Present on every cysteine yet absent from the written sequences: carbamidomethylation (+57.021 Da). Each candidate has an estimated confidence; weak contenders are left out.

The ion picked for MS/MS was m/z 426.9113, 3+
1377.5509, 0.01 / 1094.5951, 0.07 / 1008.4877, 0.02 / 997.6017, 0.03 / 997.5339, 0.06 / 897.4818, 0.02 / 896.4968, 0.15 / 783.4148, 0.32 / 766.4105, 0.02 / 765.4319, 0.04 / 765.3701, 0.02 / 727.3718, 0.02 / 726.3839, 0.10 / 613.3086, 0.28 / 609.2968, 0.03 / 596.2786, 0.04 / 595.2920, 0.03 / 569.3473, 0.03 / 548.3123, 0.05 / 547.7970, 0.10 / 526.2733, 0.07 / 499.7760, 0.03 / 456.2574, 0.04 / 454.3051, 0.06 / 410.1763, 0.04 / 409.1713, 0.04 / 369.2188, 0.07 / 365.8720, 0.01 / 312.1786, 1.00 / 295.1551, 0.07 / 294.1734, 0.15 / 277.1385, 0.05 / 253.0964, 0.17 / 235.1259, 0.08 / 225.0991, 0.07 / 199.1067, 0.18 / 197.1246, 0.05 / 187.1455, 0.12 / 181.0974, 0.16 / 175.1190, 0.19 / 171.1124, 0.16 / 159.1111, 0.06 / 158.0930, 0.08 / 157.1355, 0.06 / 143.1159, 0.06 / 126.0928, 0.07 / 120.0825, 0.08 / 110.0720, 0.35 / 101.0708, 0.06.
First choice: LAPTIGISVDHR
Match probability: 99%
Mods: none | Monoisotopic mass: 1277.7092 Da | Mass error: +2.3 ppm | Share of listed intensity explained: 69% | Order not fixed by the main ion series: L1-A2, V9-D10
Labelled peaks:
imm H: 110.0720
a2: 157.1355
y1-NH3: 158.0930
int IG: 171.1124
y1: 175.1190
int PT-H2O: 181.0974
int PT: 199.1067
y2-NH3: 295.1551
y2: 312.1786
y3-NH3: 410.1763
y4: 526.2733
y10 2+: 547.7970
y5-H2O: 595.2920
y5-NH3: 596.2786
y5: 613.3086
y6: 726.3839
y7: 783.4148
y8: 896.4968
y9: 997.5339
y10: 1094.5951

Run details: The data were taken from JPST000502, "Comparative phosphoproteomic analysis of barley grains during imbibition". Experimental condition: organism: Hordeum vulgare; strain: Golden Promise; material: embryo; extract: phosphopeptide enrichment (HAMMOC, titania). enzyme=trypsin. The instrument was TripleTOF 5600.